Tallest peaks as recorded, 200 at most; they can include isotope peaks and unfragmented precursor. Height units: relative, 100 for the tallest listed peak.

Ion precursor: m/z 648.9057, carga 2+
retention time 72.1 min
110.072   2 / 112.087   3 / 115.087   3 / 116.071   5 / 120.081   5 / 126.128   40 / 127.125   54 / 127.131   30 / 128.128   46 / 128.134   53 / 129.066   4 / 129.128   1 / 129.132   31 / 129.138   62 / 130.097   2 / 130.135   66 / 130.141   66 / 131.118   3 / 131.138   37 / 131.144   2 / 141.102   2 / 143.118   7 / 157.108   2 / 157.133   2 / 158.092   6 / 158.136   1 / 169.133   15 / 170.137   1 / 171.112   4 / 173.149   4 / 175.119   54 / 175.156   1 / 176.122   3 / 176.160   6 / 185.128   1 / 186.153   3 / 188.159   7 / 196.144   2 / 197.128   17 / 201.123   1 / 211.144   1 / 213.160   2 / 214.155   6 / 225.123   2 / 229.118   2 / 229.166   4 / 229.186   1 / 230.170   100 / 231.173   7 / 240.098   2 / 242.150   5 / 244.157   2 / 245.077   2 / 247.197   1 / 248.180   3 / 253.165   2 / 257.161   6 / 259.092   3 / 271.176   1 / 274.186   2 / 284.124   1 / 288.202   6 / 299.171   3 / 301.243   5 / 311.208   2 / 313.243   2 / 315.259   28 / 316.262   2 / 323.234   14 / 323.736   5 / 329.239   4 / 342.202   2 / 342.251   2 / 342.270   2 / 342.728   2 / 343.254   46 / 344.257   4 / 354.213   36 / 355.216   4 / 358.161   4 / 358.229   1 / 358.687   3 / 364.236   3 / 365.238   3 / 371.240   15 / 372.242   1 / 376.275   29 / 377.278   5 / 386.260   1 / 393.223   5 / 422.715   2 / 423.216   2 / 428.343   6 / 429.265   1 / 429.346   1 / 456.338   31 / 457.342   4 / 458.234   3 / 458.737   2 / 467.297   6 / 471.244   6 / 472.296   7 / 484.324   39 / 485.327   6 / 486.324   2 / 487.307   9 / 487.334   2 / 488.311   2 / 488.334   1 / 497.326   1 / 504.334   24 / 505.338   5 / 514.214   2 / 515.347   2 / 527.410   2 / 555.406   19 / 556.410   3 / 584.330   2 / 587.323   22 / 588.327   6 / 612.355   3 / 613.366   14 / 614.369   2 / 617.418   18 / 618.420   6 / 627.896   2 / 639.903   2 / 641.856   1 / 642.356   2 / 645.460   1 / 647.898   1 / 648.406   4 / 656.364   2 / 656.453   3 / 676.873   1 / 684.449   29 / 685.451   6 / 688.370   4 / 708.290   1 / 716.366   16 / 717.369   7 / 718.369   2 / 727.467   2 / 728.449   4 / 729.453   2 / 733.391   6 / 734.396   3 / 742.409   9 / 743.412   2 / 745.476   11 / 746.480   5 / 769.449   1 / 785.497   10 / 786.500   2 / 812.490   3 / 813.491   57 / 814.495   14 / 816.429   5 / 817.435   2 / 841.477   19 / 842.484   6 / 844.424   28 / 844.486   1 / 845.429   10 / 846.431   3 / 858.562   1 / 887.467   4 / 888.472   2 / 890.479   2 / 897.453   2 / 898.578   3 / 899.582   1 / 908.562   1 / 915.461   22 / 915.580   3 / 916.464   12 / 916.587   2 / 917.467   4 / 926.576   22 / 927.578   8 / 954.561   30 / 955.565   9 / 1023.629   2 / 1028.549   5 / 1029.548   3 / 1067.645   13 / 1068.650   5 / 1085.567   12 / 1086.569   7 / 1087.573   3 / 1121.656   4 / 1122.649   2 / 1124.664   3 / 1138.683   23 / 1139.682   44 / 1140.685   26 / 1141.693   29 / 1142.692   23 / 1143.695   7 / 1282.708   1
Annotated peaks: 175.119 -> y1, 274.186 -> y2, 371.240 -> y3, 484.324 -> y4, 613.366 -> y5, 742.409 -> y6, 841.477 -> y7, 954.561 -> y8, 343.254 -> b1, 456.338 -> b2, 555.406 -> b3, 684.449 -> b4, 813.491 -> b5, 926.576 -> b6, 1023.629 -> b7, 157.108 -> y1-H2O, 158.092 -> y1-NH3, 257.161 -> y2-NH3, 354.213 -> y3-NH3, 467.297 -> y4-NH3, 908.562 -> b6-H2O, 315.259 -> a1, 428.343 -> a2, 527.410 -> a3, 656.453 -> a4, 785.497 -> a5, 898.578 -> a6, 639.903 -> prec-H2O²⁺, 169.133 -> int. PV-CO, 197.128 -> int. PV, 201.123 -> int. VE-CO, 211.144 -> int. LP, 213.160 -> int. IV, 229.118 -> int. VE, 259.092 -> int. EE, 342.202 -> int. IVE, 358.161 -> int. VEE, 471.244 -> int. IVEE, 112.087 -> immonium R-NH3, 230.170 -> cleaved tag, 126.128 -> reporter ion, 127.125 -> reporter ion, 127.131 -> reporter ion, 128.128 -> reporter ion, 128.134 -> reporter ion, 129.128 -> reporter ion, 129.132 -> reporter ion, 129.138 -> reporter ion, 130.135 -> reporter ion, 130.141 -> reporter ion, 131.138 -> reporter ion, 131.144 -> reporter ion, 170.137 -> int. PV-CO isotope, 176.122 -> y1 isotope, 231.173 -> cleaved tag isotope, 316.262 -> a1 isotope, 344.257 -> b1 isotope, 355.216 -> y3-NH3 isotope, 372.242 -> y3 isotope, 429.346 -> a2 isotope, 457.342 -> b2 isotope, 485.327 -> y4 isotope, 556.410 -> b3 isotope, 614.369 -> y5 isotope, 685.451 -> b4 isotope, 743.412 -> y6 isotope, 786.500 -> a5 isotope, 814.495 -> b5 isotope, 842.484 -> y7 isotope, 899.582 -> a6 isotope, 927.578 -> b6 isotope, 955.565 -> y8 isotope
Candidates, best first:
#1 [TMT6plex]-LIVEELPVR | 99%
Modified residues: a TMT 6/10/11-plex tag on the N-terminus; Chemical formula: C57[13C]4H106N13[15N]O16; Calculated monoisotopic mass: 1295.8016 Da; Explained intensity: 63%; Backbone bonds with an ion: 8 of 8; Protein's organism: Equus caballus; Precursor neutral mass: 1295.797 Da; Stretches of unproven order: none
Apparently also in the isolation window: [TMT6plex]-IEDEQALGIQLQK[TMT6plex] [z=3] - 376.275 -> y1, 472.296 -> b2, 504.334 -> y2, 587.323 -> b3, 617.418 -> y3, 716.366 -> b4, 745.476 -> y4, 844.424 -> b5, 858.562 -> y5, 915.461 -> b6, 915.580 -> y6, 1028.549 -> b7, 1085.567 -> b8

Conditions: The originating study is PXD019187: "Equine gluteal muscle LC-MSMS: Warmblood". The sample was obtained from Equus caballus. The sample: strain: Warmblood; material: gluteus medius muscle; mixed groups: myofibrillar myopathy and control horses in one TMT10 set; extract: RIPA buffer protein extract, tryptic peptides. Digestion: trypsin. The instrument in this experiment was Q Exactive HF.